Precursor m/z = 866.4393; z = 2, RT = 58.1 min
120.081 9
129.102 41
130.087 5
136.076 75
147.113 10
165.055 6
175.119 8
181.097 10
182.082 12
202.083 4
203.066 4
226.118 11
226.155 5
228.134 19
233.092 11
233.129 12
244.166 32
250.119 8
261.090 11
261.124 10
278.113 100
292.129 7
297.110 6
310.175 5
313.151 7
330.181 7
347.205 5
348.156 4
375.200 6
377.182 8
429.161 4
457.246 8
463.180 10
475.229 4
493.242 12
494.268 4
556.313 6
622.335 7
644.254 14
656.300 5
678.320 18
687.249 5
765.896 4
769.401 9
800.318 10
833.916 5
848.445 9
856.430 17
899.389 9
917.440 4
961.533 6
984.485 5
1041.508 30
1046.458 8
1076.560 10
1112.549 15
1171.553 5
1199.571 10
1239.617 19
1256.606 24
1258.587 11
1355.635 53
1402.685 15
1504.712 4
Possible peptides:
  SNKYYDLAQEYLPK, probability 90%
Calculated mass: 1730.8516 Da
Precursor mass error: +7.2 ppm
Share of listed intensity explained: 32%
Cleavages seen: 8 of 13
Protein: O-acetylhomoserine sulfhydrylase (SAMN05192540_0407, A0A1H4JKG6)
Protein positions: 322-335
Labelled peaks: immonium Y 136.076, y1-H2O 129.102, y2 244.166, y10 1239.617, y11 1402.685, b4 493.242, y1 147.113, y9 1076.560, y7 848.445, b3 330.181, b3-NH3 313.151, y8 961.533, y1-NH3 130.087, b5 656.300, y2-H2O 226.155, y12++ 765.896, b2 202.083, b4-H2O 475.229
Looks chimeric with: YNVPSEDEELVFYK [z=2] - b2 278.113, y2 310.175, b3 377.182, y3 457.246, y4 556.313, y9 1171.553, y10 1258.587, y11 1355.635

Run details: Sample origin: Maribacter sp. MAR_2009_72. Sample conditions: strain: MAR_2009_72 (DSM 29384); material: cells; medium: HaHa_100V with 0.3 g/L casamino acids; treatment: galactose; dose: 2 g/L; time: harvest at OD600 0.25. Peptides were produced with trypsin as the protease. MS instrument: Q Exactive HF | fragmentation: HCD.